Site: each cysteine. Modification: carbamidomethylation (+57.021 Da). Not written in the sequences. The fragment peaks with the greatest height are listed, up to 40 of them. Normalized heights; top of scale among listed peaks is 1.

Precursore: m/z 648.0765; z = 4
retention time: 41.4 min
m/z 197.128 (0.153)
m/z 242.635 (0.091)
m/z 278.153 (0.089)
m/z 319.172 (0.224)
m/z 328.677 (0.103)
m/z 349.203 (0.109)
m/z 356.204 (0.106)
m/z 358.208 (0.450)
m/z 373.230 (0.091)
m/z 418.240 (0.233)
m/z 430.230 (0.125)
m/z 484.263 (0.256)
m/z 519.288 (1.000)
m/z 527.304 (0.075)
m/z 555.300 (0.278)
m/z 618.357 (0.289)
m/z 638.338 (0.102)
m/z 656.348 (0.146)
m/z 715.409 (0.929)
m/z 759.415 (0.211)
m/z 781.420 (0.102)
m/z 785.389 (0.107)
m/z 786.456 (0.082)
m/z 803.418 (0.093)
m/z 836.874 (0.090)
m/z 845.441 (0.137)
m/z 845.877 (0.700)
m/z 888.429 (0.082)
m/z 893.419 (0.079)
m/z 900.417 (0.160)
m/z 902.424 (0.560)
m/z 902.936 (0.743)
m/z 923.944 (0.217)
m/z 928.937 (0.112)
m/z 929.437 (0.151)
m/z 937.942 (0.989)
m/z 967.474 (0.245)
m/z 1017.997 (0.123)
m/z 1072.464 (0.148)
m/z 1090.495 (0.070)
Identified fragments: y(3) +SGR 319.17; y(4) +V 418.24; y(5) +T 519.29; y(6) +V 618.36; y(7) +P 715.41; y(7)++ 358.21; y(13)++ 759.42; y(15)++ +GD 845.44; y(17)++ +EN[+0.9840] 967.47; y(18)++ +T 1018.00; b(3) +RAQ 356.20; b(4) +Q 484.26; b(4)++ 242.64; b(5) +A 555.30; b(5)++ 278.15; b(6) +T 656.35; b(6)++ 328.68; b(7) +E 785.39; b(8) +N[+0.9840] 900.42; b(10) +GD 1072.46; b(14)++ 845.88; b(15)++ +I 902.42; b(16)++ +A 937.94; y(7)-H2O++ 349.20; b(6)-H2O 638.34; b(14)-H2O++ 836.87; b(15)-H2O++ 893.42; b(16)-H2O++ 928.94; b(16)-NH3++ 929.44; a(5) 527.30; int(PV) 197.13
First choice: RAQQATEN[+0.9840]GDFRWEIAPVTVSGR
Certainty: 99%
Molecular formula: C111H173N35O37 | Calculated mass: 2588.2732 Da | Mass error: +1.4 ppm | Intensity explained: 84% | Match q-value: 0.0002 | Taxon: Cupriavidus necator | Neutral mass: 2588.277 Da | Order taken from the database: R1-Q3, G9-D10, F11-E14, S21-R23

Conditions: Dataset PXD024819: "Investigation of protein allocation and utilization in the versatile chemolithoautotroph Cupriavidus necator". Sample organism: Cupriavidus necator H16. Conditions of this sample: strain: H16 (DSM 428); genome: GCA_000009285.2; material: whole cells; setting: chemostat steady state; medium: minimal medium, ammonium limitation (fructose carbon source); dilution rate: 0.20 per hour. Proteolysis was carried out with trypsin. Note that the data were acquired on Q Exactive HF with HCD fragmentation.